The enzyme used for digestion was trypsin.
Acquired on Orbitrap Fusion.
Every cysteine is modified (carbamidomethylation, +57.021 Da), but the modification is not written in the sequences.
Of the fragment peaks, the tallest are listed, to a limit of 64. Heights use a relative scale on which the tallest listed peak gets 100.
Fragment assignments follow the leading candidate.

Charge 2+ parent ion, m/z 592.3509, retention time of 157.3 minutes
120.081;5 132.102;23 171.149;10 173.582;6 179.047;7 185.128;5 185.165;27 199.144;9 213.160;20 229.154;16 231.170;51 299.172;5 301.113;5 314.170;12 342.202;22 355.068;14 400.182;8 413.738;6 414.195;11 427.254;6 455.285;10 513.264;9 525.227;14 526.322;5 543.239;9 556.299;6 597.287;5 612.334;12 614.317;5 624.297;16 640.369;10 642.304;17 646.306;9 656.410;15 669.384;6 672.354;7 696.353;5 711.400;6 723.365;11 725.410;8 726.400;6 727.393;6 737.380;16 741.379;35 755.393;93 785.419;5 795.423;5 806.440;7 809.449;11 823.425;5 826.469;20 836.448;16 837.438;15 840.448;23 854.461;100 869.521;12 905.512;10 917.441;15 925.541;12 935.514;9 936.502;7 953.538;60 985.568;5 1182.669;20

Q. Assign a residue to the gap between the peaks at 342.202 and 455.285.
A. The gap equals 113.083 and corresponds to leucine or isoleucine (L/I), which has a residue mass of 113.084.

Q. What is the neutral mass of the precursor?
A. Neutral mass: 1182.687 Da; formula: (m/z − 1.00728) × 2.

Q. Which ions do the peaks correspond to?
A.
ion	m/z
y1	132.10
int(VV-CO)	171.15
a2	185.17
int(VV)	199.14
b2	213.16
y2	231.17
int(LGQ)	299.17
int(GQD)	301.11
int(DVV)	314.17
b3	342.20
int(GQDV)	400.18
int(LGQD)	414.20
b4	455.29
y5-H2O	526.32
b6	640.37
y7-H2O	711.40
a7	727.39
b7-H2O	737.38
b7	755.39
a8	826.47
b8-H2O	836.45
b8-NH3	837.44
b8	854.46
b9-H2O	935.51
b9-NH3	936.50
b9	953.54

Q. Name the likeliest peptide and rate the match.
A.
#1 LVELGQDVVVL | 0.99

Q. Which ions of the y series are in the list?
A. y1 and y2.

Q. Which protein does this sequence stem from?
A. Transcription termination factor Rho (rho, A0A0V8RSS1), residues 449 to 459.

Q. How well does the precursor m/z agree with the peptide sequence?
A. Against the calculated m/z of 592.3503, the error is +1.1 ppm.